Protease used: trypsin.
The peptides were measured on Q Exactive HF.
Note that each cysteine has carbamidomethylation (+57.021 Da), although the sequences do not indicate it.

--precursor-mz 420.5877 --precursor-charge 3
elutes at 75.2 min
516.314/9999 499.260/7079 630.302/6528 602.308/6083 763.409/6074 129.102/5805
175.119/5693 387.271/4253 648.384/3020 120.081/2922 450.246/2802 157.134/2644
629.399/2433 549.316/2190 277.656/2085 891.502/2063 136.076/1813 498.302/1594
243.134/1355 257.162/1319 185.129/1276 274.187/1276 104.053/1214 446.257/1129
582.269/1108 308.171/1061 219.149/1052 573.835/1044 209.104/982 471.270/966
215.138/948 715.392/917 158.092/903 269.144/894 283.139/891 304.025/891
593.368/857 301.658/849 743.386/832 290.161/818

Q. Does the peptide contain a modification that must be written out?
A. No, none.

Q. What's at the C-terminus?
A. Arginine, written R.

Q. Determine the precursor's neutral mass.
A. Subtract 1.00728 from the m/z and multiply the result by 3: 1258.741 Da.

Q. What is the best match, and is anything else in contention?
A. IAALKDVVFQR [firm, 99%]

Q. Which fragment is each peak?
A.
ion	m/z
y1	175.119
y3	450.246
y4	549.316
y5	648.384
y6	763.409
y7	891.502
y7^2	446.257
y10^2	573.835
b2	185.129
y1-17	158.092
a2	157.134
imm. F	120.081
Looks chimeric with: IRDNMLELVR/3 at m/z 420.24, with y2 274.187, y3 387.271, b4 499.260, y4 516.314, y5 629.399, b5 630.302, b6 743.386